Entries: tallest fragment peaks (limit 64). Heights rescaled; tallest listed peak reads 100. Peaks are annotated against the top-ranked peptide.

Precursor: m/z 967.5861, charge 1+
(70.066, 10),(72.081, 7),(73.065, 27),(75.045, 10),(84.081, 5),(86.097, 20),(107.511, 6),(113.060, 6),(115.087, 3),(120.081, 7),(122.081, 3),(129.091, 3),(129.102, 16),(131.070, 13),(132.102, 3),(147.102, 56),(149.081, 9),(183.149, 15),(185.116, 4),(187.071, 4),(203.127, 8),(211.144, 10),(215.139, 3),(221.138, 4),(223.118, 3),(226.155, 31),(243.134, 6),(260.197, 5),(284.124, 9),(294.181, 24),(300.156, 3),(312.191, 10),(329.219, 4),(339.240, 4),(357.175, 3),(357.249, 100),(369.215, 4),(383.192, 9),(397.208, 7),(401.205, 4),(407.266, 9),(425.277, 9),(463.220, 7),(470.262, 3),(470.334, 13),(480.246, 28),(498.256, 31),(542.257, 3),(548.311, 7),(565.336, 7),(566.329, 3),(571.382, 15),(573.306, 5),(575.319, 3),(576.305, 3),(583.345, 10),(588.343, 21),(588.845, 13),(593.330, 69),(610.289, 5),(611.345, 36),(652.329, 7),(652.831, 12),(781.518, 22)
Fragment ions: 70.066 = immonium P | 84.081 = immonium K-NH3 | 86.097 = immonium L/I | 132.102 = y1 | 183.149 = int(PI-CO) | 187.071 = b2 | 211.144 = int(PI) | 215.139 = int(IT) | 226.155 = int(PK) | 260.197 = y2 | 284.124 = b3 | 294.181 = int(PIT-H2O) | 312.191 = int(PIT) | 339.240 = y3-H2O | 357.249 = y3 | 369.215 = a4 | 397.208 = b4 | 425.277 = int(PITI) | 470.262 = a5 | 470.334 = y4 | 480.246 = b5-H2O | 498.256 = b5 | 571.382 = y5 | 583.345 = a6 | 593.330 = b6-H2O | 611.345 = b6 | 781.518 = y7
Best candidate: GEPITIPKL, 99%
Modified residues: none
Molecular formula: C45H78N10O13
Precursor error: +4.0 ppm
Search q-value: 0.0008
Organism: Homo sapiens

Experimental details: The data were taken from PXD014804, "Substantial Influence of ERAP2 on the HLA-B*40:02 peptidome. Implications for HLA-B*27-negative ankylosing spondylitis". This sample is of Homo sapiens origin. Experimental condition: strain: HMy2.C1R transfected with HLA-B*40:02; material: B lymphoblastoid cells; extract: HLA class I-bound peptides (W6/32 immunoaffinity, acid elution). These peptides were analyzed without prior protease digestion. Spectra were recorded on Q Exactive using HCD fragmentation.